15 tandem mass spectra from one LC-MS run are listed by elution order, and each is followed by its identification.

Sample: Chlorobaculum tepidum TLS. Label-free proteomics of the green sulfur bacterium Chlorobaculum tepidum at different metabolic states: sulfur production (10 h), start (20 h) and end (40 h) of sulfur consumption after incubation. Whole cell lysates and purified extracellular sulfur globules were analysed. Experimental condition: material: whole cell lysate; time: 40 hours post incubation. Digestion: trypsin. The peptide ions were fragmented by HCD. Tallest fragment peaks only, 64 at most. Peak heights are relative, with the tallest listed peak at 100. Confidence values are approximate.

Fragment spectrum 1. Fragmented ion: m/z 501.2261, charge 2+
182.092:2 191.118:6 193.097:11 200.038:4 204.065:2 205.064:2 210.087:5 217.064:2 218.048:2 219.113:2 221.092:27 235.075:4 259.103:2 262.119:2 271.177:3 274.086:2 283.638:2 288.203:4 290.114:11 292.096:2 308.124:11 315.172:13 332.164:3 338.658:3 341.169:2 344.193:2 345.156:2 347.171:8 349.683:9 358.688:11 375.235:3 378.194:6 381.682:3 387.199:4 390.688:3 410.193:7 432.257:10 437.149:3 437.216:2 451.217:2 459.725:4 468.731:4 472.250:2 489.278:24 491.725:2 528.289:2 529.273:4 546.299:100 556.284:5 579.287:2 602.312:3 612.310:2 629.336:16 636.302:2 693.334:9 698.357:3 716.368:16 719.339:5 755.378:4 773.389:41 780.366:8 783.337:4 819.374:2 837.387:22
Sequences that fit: {"AFM(+15.99)M(+15.99)NVEK": "90%"}
Mass error: +1.9 ppm
Protein's organism: Chlorobaculum tepidum
Precursor neutral mass: 1000.438 Da
Peak assignments: 636.302 [y5+]; 783.337 [y6+]; 219.113 [b2+]; 719.339 [y6-CH4SO+]; 191.118 [a2+]

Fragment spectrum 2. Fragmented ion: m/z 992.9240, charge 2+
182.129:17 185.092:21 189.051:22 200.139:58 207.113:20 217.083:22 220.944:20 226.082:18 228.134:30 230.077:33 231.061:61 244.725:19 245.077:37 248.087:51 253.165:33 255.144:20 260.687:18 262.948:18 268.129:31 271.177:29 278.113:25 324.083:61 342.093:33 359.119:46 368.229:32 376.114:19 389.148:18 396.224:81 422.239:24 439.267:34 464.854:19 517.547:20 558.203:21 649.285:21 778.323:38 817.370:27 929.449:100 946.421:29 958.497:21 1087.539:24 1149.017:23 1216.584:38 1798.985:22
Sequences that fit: {"AKAPAPSTSFEEYNDEND": "90%"}
Mass error: +0.0 ppm
Protein's organism: Chlorobaculum tepidum
Precursor neutral mass: 1983.833 Da
Peak assignments: 248.087 [y2+]; 200.139 [b2+]; 271.177 [b3+]; 368.229 [b4+]; 439.267 [b5+]; 958.497 [b10+]; 1087.539 [b11+]; 1216.584 [b12+]; 230.077 [y2-H2O+]; 231.061 [y2-NH3+]; 359.119 [y3-H2O+]; 182.129 [b2-H2O+]; 253.165 [b3-H2O+]; 422.239 [b5-NH3+]; 649.285 [int(PSTSFE)]

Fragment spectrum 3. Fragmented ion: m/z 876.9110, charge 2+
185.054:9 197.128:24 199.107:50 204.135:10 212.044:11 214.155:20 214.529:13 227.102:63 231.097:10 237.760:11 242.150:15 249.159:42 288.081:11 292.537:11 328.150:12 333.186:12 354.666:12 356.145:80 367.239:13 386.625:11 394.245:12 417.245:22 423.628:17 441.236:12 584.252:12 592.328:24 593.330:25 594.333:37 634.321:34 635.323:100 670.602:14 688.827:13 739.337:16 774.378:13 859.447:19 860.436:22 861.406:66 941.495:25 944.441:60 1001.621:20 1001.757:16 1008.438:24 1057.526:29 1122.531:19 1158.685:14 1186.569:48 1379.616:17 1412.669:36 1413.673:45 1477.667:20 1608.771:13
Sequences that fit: {"YLPEEIM(+15.99)SNQDLER": "90%"}
Mass error: +2.2 ppm
Protein's organism: Chlorobaculum tepidum
Precursor neutral mass: 1751.807 Da
Peak assignments: 417.245 [y3+]; 774.378 [y6+]; 861.406 [y7+]; 1008.438 [y8+]; 1379.616 [y11+]; 944.441 [y8-CH4SO+]; 1057.526 [y9-CH4SO+]; 1186.569 [y10-CH4SO+]; 1412.669 [y12-CH4SO+]; 249.159 [a2+]; 1413.673 [y12-CH4SO+ isotope]

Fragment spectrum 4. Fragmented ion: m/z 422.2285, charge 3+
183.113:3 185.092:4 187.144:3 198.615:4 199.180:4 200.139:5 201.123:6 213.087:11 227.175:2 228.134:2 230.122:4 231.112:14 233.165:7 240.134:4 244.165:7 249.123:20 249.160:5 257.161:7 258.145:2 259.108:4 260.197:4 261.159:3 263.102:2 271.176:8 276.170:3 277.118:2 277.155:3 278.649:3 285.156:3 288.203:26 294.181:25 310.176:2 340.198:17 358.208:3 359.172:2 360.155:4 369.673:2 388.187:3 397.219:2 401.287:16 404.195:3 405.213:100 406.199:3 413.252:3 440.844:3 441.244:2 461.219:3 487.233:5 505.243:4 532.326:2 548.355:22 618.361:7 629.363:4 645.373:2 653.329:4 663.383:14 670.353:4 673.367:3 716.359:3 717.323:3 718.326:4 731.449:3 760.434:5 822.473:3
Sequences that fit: {"KGAM(+15.99)TPDFIIR": "99%"}
Mass error: -0.7 ppm
Protein's organism: Chlorobaculum tepidum
Precursor neutral mass: 1263.664 Da
Peak assignments: 288.203 [y2+]; 401.287 [y3+]; 548.355 [y4+]; 663.383 [y5+]; 760.434 [y6+]; 257.161 [b3+]; 404.195 [b4+]; 505.243 [b5+]; 717.323 [b7+]; 271.176 [y2-NH3+]; 645.373 [y5-H2O+]; 240.134 [b3-NH3+]; 340.198 [b4-CH4SO+]; 441.244 [b5-CH4SO+]; 487.233 [b5-H2O+]; 653.329 [b7-CH4SO+]; 360.155 [int(PDF)]

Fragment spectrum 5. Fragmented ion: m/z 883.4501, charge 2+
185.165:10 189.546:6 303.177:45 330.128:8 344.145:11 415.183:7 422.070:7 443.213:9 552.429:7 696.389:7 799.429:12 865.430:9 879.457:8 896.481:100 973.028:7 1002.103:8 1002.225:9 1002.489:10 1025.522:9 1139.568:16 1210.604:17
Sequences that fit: {"LVDDLANEPPPISETR": "90%"}
Mass error: -2.1 ppm
Protein's organism: Chlorobaculum tepidum
Precursor neutral mass: 1764.886 Da
Peak assignments: 799.429 [y7+]; 896.481 [y8+]; 1025.522 [y9+]; 1139.568 [y10+]; 1210.604 [y11+]; 443.213 [b4+]; 879.457 [y8-NH3+]; 185.165 [a2+]; 330.128 [int(VDD)]; 344.145 [int(DDL)]; 415.183 [int(DDLA)]

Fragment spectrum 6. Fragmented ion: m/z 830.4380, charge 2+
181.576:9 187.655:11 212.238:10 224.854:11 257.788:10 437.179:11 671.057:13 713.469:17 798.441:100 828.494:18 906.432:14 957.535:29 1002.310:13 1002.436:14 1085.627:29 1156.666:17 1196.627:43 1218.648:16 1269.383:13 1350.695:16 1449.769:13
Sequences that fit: {"IEGGM(+15.99)AKEDAILAAVR": "90%"}
Mass error: -2.8 ppm
Protein's organism: Chlorobaculum tepidum
Precursor neutral mass: 1658.861 Da
Peak assignments: 713.469 [y7+]; 828.494 [y8+]; 957.535 [y9+]; 1085.627 [y10+]; 1156.666 [y11+]; 798.441 [prec-CH4SO++]

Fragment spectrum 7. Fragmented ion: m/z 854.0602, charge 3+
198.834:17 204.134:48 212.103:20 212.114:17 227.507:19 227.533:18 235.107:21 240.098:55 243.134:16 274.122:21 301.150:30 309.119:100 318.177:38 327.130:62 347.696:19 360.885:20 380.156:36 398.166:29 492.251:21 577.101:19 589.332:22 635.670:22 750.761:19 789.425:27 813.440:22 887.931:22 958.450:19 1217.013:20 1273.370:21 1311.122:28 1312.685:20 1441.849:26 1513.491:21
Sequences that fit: {"(-17.03)-QQSAGSYSEMTQYREEIASLNGK": "90%"}
Mass error: +1.6 ppm
Protein's organism: Chlorobaculum tepidum
Precursor neutral mass: 2559.159 Da
Peak assignments: 204.134 [y2+]; 318.177 [y3+]; 589.332 [y6+]; 240.098 [b2+]; 327.130 [b3+]; 398.166 [b4+]; 301.150 [y3-NH3+]; 813.440 [y8-H2O+]; 309.119 [b3-H2O+]; 380.156 [b4-H2O+]; 212.103 [a2+]; 243.134 [int(EI)]

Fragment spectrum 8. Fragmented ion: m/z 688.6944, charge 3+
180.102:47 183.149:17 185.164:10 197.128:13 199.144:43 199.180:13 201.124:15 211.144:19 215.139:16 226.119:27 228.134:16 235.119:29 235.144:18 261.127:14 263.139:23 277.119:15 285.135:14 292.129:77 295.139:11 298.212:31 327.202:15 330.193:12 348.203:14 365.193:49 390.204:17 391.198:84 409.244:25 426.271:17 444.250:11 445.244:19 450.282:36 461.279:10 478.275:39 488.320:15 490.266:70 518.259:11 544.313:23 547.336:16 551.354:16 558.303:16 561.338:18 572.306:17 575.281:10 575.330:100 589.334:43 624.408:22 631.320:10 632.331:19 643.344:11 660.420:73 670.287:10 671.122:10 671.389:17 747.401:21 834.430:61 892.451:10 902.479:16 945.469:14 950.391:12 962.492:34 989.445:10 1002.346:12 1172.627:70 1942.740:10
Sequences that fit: {"IM(+15.99)PHFHLPLQSGSDTVLR": "90%"}
Mass error: -0.4 ppm
Protein's organism: Chlorobaculum tepidum
Precursor neutral mass: 2063.061 Da
Peak assignments: 488.320 [y4+]; 747.401 [y7+]; 834.430 [y8+]; 962.492 [y9+]; 1172.627 [y11+]; 902.479 [y16++]; 261.127 [b2+]; 892.451 [b7+]; 197.128 [b2-CH4SO+]

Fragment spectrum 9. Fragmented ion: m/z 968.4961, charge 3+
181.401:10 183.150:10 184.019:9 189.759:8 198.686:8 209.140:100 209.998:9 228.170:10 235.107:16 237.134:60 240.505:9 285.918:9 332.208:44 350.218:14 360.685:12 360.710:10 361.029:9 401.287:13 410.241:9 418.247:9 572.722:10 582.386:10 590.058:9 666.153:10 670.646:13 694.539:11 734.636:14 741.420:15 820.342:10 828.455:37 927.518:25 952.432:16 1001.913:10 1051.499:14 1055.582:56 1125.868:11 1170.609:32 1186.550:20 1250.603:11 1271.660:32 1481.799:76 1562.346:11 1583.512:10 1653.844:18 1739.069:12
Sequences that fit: {"HVLATEGDEVKAGDPLTDGAVSPQDILR": "90%"}
Mass error: -0.3 ppm
Protein's organism: Chlorobaculum tepidum
Precursor neutral mass: 2902.466 Da
Peak assignments: 401.287 [y3+]; 741.420 [y6+]; 828.455 [y7+]; 927.518 [y8+]; 1055.582 [y10+]; 1170.609 [y11+]; 1271.660 [y12+]; 1481.799 [y14+]; 1653.844 [y16+]; 237.134 [b2+]; 350.218 [b3+]; 952.432 [b9+]; 1051.499 [b10+]; 332.208 [b3-H2O+]; 209.140 [a2+]; 228.170 [int(VK)]

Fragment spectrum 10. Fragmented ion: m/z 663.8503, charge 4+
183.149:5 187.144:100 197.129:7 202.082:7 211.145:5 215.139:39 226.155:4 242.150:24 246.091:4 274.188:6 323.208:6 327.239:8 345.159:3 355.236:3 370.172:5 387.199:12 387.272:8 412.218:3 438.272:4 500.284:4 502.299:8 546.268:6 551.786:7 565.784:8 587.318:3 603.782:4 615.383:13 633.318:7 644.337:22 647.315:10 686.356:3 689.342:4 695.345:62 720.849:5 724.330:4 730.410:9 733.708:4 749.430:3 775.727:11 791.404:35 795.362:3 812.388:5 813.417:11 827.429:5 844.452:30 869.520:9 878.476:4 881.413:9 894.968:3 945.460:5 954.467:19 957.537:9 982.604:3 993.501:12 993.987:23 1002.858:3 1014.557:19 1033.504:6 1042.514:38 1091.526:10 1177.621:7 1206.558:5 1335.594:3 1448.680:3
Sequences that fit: {"TLLGALPPKGQQLEDHYFGSIPDR": "99%"}
Mass error: +0.5 ppm
Protein's organism: Chlorobaculum tepidum
Precursor neutral mass: 2651.372 Da
Peak assignments: 387.199 [y3+]; 500.284 [y4+]; 587.318 [y5+]; 644.337 [y6+]; 791.404 [y7+]; 954.467 [y8+]; 1091.526 [y9+]; 546.268 [y9++]; 1206.558 [y10+]; 603.782 [y10++]; 1335.594 [y11+]; 1448.680 [y12+]; 881.413 [y15++]; 945.460 [y16++]; 993.987 [y17++]; 1042.514 [y18++]; 695.345 [y18+++]; 775.727 [y21+++]; 813.417 [y22+++]; 215.139 [b2+]; 370.172 [y3-NH3+]; 1033.504 [y18-H2O++]; 197.129 [b2-H2O+]; 438.272 [b5-H2O+]; 187.144 [a2+]; 183.149 [int(LP-CO)]; 211.145 [int(LP)]; 226.155 [int(PK)]; 242.150 [int(QL)]; 323.208 [int(PPK)]; 355.236 [int(LLGA)]

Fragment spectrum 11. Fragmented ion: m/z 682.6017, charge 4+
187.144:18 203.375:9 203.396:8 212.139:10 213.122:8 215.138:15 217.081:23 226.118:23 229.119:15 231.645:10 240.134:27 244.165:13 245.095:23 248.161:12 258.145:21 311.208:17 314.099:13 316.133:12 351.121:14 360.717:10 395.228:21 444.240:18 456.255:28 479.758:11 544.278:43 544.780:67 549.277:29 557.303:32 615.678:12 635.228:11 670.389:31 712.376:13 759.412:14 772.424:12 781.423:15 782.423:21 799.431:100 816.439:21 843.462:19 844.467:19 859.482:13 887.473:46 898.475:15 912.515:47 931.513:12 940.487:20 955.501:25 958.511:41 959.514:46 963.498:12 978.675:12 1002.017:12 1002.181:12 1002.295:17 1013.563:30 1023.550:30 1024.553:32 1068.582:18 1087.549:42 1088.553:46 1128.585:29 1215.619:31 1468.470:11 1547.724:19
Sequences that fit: {"LGSVFGVHSAIIDSESDTIELTHTAK": "90%"}
Mass error: +0.5 ppm
Protein's organism: Chlorobaculum tepidum
Precursor neutral mass: 2726.378 Da
Peak assignments: 456.255 [y4+]; 557.303 [y5+]; 670.389 [y6+]; 799.431 [y7+]; 912.515 [y8+]; 1013.563 [y9+]; 1128.585 [y10+]; 1215.619 [y11+]; 258.145 [b3+]; 955.501 [b10+]; 1068.582 [b11+]; 781.423 [y7-H2O+]; 240.134 [b3-H2O+]
Probably co-isolated: SGHPGLPLGAAPM(+15.99)AYTLFTK [z=3] - 248.161 [y2+]; 395.228 [y3+]; 549.277 [b6+]; 759.412 [b8+]; 772.424 [y6+]; 816.439 [b9+]; 843.462 [y7+]; 887.473 [b10+]; 958.511 [b11+]; 1087.549 [y9+]

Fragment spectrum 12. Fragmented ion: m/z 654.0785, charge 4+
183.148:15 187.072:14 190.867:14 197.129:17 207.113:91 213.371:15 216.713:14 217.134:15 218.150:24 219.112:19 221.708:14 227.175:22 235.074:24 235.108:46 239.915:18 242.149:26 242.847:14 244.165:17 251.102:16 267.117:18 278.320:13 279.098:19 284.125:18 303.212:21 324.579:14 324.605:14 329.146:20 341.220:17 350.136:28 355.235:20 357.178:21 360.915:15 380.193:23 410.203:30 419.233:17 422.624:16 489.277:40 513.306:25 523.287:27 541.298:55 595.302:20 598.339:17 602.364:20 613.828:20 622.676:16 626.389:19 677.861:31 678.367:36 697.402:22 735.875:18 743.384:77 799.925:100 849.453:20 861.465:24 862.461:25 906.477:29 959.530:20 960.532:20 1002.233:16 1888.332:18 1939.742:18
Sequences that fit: {"SFDYAAFNVLMQNQAIRPEDRK": "90%"}
Mass error: +1.7 ppm
Protein's organism: Chlorobaculum tepidum
Precursor neutral mass: 2612.285 Da
Peak assignments: 303.212 [y2+]; 613.828 [y10++]; 677.861 [y11++]; 743.384 [y12++]; 799.925 [y13++]; 849.453 [y14++]; 906.477 [y15++]; 235.108 [b2+]; 350.136 [b3+]; 207.113 [a2+]; 678.367 [y11++ isotope]

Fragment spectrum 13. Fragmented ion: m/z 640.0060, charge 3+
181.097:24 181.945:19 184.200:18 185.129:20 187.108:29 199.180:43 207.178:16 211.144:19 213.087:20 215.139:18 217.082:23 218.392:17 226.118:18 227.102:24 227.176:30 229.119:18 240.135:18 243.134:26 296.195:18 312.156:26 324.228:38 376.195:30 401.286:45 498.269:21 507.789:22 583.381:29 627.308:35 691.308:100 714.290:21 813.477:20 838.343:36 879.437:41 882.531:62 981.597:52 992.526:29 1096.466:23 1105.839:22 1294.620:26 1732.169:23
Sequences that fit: {"KIDLLLADVVM(+15.99)PEM(+15.99)NGK": "90%"}
Mass error: +0.5 ppm
Protein's organism: Chlorobaculum tepidum
Precursor neutral mass: 1916.996 Da
Peak assignments: 691.308 [y6+]; 838.343 [y7+]; 583.381 [b5+]; 882.531 [b8+]; 981.597 [b9+]; 187.108 [y2-NH3+]; 627.308 [y6-CH4SO+]

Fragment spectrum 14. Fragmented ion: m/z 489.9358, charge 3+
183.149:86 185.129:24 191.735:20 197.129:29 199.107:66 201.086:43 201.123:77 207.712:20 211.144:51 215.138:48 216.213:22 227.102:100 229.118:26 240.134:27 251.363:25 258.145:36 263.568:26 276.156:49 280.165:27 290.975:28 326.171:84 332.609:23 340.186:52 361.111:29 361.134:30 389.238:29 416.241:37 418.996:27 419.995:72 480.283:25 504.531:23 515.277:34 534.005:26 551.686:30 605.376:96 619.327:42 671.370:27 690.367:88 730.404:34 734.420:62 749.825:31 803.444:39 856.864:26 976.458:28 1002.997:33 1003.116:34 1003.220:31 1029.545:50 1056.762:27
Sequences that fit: {"LDPLPELAETIEK": "99%"}
Mass error: -0.9 ppm
Protein's organism: Chlorobaculum tepidum
Precursor neutral mass: 1466.786 Da
Peak assignments: 276.156 [y2+]; 389.238 [y3+]; 619.327 [y5+]; 690.367 [y6+]; 803.444 [y7+]; 1029.545 [y9+]; 515.277 [y9++]; 229.118 [b2+]; 326.171 [b3+]; 258.145 [y2-H2O+]; 201.123 [a2+]; 340.186 [int(LPE)]

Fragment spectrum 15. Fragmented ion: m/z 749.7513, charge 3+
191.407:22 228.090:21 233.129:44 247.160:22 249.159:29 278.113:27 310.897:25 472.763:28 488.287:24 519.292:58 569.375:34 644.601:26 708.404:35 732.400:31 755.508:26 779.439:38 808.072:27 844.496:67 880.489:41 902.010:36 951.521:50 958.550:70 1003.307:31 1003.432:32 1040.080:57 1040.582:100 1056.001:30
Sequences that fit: {"APYLDKLREPLATAGSLLYR": "90%"}
Mass error: -4.5 ppm
Protein's organism: Chlorobaculum tepidum
Precursor neutral mass: 2246.232 Da
Peak assignments: 708.404 [y6+]; 779.439 [y7+]; 880.489 [y8+]; 951.521 [y9+]; 844.496 [y15++]; 902.010 [y16++]; 958.550 [y17++]; 1040.080 [y18++]; 1040.582 [y18++ isotope]